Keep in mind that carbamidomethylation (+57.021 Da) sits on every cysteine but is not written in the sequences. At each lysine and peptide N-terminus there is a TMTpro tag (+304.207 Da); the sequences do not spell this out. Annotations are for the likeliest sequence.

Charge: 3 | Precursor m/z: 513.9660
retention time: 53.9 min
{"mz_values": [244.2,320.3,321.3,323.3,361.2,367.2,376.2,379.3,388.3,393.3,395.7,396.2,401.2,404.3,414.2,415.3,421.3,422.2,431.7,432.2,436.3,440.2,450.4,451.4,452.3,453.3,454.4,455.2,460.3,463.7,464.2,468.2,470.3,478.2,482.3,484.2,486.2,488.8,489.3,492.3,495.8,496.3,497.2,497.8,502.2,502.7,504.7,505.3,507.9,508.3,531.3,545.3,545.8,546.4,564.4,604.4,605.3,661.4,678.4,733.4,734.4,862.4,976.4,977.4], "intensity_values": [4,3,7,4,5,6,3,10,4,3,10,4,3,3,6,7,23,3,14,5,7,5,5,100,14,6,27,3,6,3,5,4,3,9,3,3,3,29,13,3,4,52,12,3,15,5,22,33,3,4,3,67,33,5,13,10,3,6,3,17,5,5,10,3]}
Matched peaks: 451.4 is y1+ +K | 564.4 is y2+ +L | 678.4 is y3+ +N | 404.3 is y4++ +E | 504.7 is y6++ +AE | 604.4 is b3+ +DLA | 733.4 is b4+ +E | 367.2 is b4++ | 862.4 is b5+ +E | 431.7 is b5++ | 976.4 is b6+ +N | 488.8 is b6++ | 545.3 is b7++ +L | 661.4 is y3-NH3+ | 505.3 is a2+ | 395.7 is y4-NH3++ or y4-H2O++ | 452.3 is y1+ 13C | 605.3 is b3+ 13C | 734.4 is b4+ 13C | 977.4 is b6+ 13C
Best match: DLAEENLK - high
PTMs: only the fixed ones | Precursor mass error: -2.6 ppm | Bonds covered: 6 of 7 | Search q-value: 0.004 | Taxon: Homo sapiens | Observed mass: 1538.876 Da

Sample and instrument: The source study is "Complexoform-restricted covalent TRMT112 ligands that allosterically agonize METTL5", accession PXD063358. The sample is from Homo sapiens. Sample conditions: strain: Ramos; material: cells; extract: streptavidin enrichment of probe-labelled proteins (protein-directed ABPP); method: TMT multiplex, MS3, Orbitrap; multiplexed conditions: DMSO or competitors FWG-1A, FWG-1B, FWG-2A, FWG-2B (50 µM, 3 h) followed by alkyne probes FWG-3A, FWG-3B, FWG-4A, FWG-4B (10 µM, 1 h); fraction: 04. Peptides were generated by digestion with trypsin. The data were collected using CID fragmentation. Fragments were measured at unit resolution, so match them within 0.5 m/z.